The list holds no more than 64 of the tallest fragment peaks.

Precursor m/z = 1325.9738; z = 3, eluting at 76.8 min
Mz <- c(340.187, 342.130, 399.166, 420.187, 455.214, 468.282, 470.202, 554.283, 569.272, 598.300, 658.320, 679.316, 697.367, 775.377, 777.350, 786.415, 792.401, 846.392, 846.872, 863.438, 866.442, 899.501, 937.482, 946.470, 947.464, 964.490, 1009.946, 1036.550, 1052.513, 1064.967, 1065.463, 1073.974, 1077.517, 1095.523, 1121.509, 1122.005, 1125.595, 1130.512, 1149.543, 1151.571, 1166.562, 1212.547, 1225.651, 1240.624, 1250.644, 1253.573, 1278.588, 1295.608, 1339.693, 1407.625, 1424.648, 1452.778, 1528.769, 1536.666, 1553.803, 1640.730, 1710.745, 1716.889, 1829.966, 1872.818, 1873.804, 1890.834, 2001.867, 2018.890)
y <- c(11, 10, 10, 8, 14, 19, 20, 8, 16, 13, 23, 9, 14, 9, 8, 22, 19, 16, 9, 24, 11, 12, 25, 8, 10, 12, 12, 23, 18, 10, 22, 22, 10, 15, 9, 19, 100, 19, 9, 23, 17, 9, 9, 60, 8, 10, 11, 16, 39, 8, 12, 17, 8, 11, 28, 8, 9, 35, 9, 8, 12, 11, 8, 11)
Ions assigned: {"658.320": "y(6)+", "786.415": "y(7)+ +K", "899.501": "y(8)+ +L", "1125.595": "y(10)+ +PE", "1240.624": "y(11)+ +D", "1339.693": "y(12)+ +V", "1452.778": "y(13)+ +L", "1716.889": "y(15)+ +YT", "1829.966": "y(16)+ +I", "679.316": "b(6)+", "792.401": "b(7)+ +L", "863.438": "b(8)+ +A", "964.490": "b(9)+ +T", "1095.523": "b(10)+ +M", "1166.562": "b(11)+ +A", "1295.608": "b(12)+ +E", "1424.648": "b(13)+ +E", "777.350": "b(14)++ +E", "1640.730": "b(15)+ +S", "1890.834": "b(17)+ +SY", "2018.890": "b(18)+ +Q", "1009.946": "b(18)++", "1073.974": "b(19)++ +Q", "1130.512": "b(20)++ +I", "775.377": "b(7)-NH3+", "946.470": "b(9)-H2O+", "947.464": "b(9)-NH3+", "1077.517": "b(10)-H2O+", "1149.543": "b(11)-NH3+", "1278.588": "b(12)-NH3+", "1407.625": "b(13)-NH3+", "1536.666": "b(14)-NH3+", "1710.745": "b(16)-NH3+", "1872.818": "b(17)-H2O+", "1873.804": "b(17)-NH3+", "2001.867": "b(18)-NH3+", "1064.967": "b(19)-H2O++", "1065.463": "b(19)-NH3++", "1121.509": "b(20)-H2O++", "1122.005": "b(20)-NH3++", "1253.573": "b(22)-H2O++", "340.187": "internal PEL", "342.130": "internal DPE", "399.166": "internal PDW", "420.187": "internal YQQ", "455.214": "internal DPEL", "468.282": "internal PELK", "470.202": "internal PDWA", "569.272": "internal PDWAV"}
First choice: QDVAHQLATMAEEESSYQQIYTLVDPELKPDWAVA
Certainty: very high
Formula: C176H267N43O60S
Calculated mass: 3974.8884 Da
Precursor error: +2.8 ppm
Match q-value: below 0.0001
From protein: NAD(P)H-binding protein (GPY51_01580, A0A6L9JMJ4)
Species: Photorhabdus laumondii
Order not fixed by the main ion series: Q1-Q6, S16-Y17, Y21-T22, P26-E27, P30-A35

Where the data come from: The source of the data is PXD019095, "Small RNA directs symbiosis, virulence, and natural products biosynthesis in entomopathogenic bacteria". The sample material stems from Photorhabdus laumondii. Enzymatic digestion was performed using trypsin. Data acquired on Q Exactive.